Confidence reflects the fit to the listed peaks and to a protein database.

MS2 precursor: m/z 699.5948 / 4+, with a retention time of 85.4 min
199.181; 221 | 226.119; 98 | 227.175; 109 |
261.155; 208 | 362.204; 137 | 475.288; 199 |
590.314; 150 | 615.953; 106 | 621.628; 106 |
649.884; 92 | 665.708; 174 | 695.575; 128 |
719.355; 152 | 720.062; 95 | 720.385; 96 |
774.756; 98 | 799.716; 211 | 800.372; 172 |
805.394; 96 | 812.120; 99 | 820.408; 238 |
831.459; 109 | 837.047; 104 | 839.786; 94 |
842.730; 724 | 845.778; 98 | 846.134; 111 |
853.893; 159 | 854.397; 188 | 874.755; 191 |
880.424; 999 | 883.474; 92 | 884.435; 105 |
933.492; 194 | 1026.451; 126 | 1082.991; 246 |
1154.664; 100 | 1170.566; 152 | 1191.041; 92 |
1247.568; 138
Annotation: y2 261.155, y3 362.204, y4 475.288, y5 590.314, y6 719.355, y7 820.408, y8 933.492, y13^2 805.394, y19^3 799.716, y20^3 842.730, y21^3 880.424, b14^3 621.628
Best hit: (+43.01)-ILEEMREEIHRHMDITEDLTNK [firm]
Molecular formula: C116H191N35O41S2 | Calculated monoisotopic mass: 2794.3378 Da | Error: +4.4 ppm | From protein: Nucleosome-remodeling factor subunit BPTF (BPTF, Q12830) | Location: 519-540 | Order not shown by the fragments: E4-I9, H10-D14, N21-K22

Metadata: The sample is from Homo sapiens. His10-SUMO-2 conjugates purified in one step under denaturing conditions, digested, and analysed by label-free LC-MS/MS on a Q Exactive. Sample details: strain: U2OS; treatment: hydroxyurea; time: 24 h; extract: His10-SUMO-2 conjugate purification (denaturing). Protease for the digest: trypsin. Peptides were fragmented with HCD.